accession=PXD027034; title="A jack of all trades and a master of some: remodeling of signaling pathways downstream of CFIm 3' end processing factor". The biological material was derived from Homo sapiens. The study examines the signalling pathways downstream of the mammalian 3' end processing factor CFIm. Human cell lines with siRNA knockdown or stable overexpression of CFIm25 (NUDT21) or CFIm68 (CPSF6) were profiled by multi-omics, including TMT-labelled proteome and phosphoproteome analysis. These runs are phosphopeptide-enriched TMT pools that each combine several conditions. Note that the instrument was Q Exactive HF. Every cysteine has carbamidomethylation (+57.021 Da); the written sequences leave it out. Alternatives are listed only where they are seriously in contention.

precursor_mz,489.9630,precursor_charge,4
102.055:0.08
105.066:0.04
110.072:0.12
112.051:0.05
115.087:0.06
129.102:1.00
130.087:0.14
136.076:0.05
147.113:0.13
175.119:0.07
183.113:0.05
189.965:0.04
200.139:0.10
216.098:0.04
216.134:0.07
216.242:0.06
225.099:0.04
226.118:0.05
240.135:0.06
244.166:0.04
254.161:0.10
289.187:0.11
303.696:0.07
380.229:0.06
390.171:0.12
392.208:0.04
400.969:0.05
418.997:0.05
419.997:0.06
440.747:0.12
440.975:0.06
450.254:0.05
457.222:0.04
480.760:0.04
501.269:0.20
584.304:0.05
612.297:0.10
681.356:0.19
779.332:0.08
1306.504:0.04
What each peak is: nothing assigned
Best hit: unknown